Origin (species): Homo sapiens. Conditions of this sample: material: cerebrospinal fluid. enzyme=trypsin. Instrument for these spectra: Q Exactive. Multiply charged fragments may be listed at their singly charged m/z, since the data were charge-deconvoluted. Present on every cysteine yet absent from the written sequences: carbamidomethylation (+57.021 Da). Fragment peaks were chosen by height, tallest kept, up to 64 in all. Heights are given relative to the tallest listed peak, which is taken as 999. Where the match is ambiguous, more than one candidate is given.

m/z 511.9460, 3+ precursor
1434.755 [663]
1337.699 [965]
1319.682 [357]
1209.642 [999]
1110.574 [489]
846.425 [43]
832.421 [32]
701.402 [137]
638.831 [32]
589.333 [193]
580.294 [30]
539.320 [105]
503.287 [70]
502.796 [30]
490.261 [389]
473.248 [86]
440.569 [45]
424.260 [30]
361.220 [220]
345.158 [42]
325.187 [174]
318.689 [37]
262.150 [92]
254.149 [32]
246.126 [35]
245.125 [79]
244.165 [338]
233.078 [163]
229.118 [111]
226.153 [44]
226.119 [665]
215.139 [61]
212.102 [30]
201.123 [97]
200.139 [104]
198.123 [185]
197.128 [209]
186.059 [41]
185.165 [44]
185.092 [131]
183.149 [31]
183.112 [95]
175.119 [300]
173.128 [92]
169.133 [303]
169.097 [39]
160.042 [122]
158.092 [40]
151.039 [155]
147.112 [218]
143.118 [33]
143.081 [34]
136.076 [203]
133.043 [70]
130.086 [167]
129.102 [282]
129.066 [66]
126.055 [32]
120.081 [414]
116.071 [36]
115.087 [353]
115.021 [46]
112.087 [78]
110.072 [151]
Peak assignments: no ion series assigned
Proposed peptide: no reliable match
Neutral mass: 1532.816 Da